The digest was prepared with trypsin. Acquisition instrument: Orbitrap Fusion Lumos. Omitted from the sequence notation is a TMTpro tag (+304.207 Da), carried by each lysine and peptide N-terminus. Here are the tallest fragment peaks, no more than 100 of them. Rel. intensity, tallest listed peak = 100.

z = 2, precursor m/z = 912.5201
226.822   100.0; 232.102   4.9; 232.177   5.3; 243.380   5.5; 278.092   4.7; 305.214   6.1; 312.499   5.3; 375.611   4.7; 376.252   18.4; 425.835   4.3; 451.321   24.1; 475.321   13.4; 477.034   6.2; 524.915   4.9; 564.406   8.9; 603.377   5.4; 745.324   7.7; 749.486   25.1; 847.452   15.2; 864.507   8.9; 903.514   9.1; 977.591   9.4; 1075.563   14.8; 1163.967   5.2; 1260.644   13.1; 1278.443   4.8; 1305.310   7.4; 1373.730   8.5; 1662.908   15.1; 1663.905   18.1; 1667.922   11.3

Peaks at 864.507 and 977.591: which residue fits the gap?
Taking the difference yields 113.084, in agreement with leucine or isoleucine (L/I), residue mass 113.084.

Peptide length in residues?
Residues: 11.

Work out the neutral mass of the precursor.
Result 1823.026 Da; calc: (m/z − 1.00728) × 2.

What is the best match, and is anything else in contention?
  AVQEDLDGQIK [0.99]

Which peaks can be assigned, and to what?
- 749.486: y4
- 451.321: y1
- 376.252: b1
- 847.452: b5
- 1075.563: b7
- 475.321: b2
- 1260.644: b9
- 977.591: y6
- 903.514: p-H2O(2+)
- 864.507: y5
- 564.406: y2
- 1373.730: b10
- 305.214: intact tag
- 603.377: b3